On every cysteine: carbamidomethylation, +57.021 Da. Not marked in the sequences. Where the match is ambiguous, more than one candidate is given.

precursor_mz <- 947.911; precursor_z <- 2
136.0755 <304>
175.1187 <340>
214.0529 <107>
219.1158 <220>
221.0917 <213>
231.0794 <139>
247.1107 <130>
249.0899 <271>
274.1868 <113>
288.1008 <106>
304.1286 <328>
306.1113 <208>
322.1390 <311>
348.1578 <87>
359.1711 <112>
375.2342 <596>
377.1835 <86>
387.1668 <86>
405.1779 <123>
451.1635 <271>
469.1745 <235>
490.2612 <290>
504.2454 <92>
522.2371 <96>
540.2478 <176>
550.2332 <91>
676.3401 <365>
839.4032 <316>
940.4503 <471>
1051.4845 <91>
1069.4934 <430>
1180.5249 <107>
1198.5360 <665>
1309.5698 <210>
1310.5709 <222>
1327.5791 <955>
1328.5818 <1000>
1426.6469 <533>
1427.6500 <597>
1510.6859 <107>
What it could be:
1. YGTM(ox)VEEETYWDTVR, very high, 99%
Modifications: oxidation on M4
Chemical formula: C83H119N19O30S
Theoretical neutral mass: 1893.8091 Da
Order not shown by the fragments: Y1-G2
Identified fragments: 136.0755 is imm(Y) | 175.1187 is y1 | 219.1158 is internal-M(ox)V-CO | 221.0917 is b2 | 231.0794 is internal-TM(ox)-H2O | 247.1107 is internal-M(ox)V | 249.0899 is internal-TM(ox) | 274.1868 is y2 | 288.1008 is internal-GTM(ox)-H2O | 304.1286 is b3-H2O | 306.1113 is internal-GTM(ox) | 322.1390 is b3 | 348.1578 is internal-TM(ox)V | 375.2342 is y3 | 405.1779 is b4-CH4SO | 451.1635 is b4-H2O | 469.1745 is b4 | 490.2612 is y4 | 504.2454 is b5-CH4SO | 550.2332 is b5-H2O | 676.3401 is y5 | 839.4032 is y6 | 940.4503 is y7 | 1051.4845 is y8-H2O | 1069.4934 is y8 | 1180.5249 is y9-H2O | 1198.5360 is y9 | 1309.5698 is y10-H2O | 1310.5709 is y10-H2O iso1 | 1327.5791 is y10 | 1328.5818 is y10 iso1 | 1426.6469 is y11 | 1427.6500 is y11 iso1

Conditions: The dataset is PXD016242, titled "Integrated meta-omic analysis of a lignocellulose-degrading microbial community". Experimental condition: organism: SEM1b microbial consortium (Ruminiclostridium thermocellum, Coprothermobacter proteolyticus, Methanothermobacter thermautotrophicus and others); material: cells from culture; medium: spruce cellulose medium; time: 18 h. Proteins were subjected to digestion with trypsin. Data were collected with HCD fragmentation on Q Exactive.